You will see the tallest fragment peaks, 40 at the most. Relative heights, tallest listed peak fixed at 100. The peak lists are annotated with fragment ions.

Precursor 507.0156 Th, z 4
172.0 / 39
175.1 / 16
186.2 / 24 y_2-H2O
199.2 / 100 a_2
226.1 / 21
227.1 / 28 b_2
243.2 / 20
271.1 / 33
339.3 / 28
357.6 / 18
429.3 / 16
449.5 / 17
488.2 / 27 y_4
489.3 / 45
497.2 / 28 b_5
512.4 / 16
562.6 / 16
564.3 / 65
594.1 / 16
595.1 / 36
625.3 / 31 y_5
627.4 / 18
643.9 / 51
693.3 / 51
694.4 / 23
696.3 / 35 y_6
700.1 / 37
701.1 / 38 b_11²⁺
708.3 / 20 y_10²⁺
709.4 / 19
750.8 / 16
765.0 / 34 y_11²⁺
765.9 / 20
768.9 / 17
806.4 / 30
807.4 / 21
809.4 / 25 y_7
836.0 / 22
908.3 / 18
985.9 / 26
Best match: LLGNVLVC[+305.0682]VLAHHFGK
Confidence: probable, 85%
Formula: C90H145N25O24S2; Precursor error: -0.1 ppm; Share of listed intensity explained: 34%; Backbone bonds with an ion: 7 of 15; Protein: Hemoglobin subunit beta (HBB, P68871); Precursor neutral mass: 2024.033 Da; Order taken from the database: G3-V5, V7-V9, H13-K16

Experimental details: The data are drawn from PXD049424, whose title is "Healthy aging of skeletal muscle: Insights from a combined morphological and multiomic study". The biological material was derived from Homo sapiens. Label-free proteomic profiling of healthy human skeletal muscle biopsies from two groups, to describe molecular differences in muscle under physiological conditions. The proteomes of the two groups were compared as part of a combined morphological, transcriptomic and proteomic study. Sample conditions: material: skeletal muscle biopsy; clinical group: healthy (no neuromuscular disorder); extract: whole tissue protein lysate, tryptic digest. The digest was prepared with trypsin. Mass spectrometer: Orbitrap Fusion Lumos. Fragmentation method: HCD. Low-resolution MS/MS; allow 0.5 m/z on fragment masses.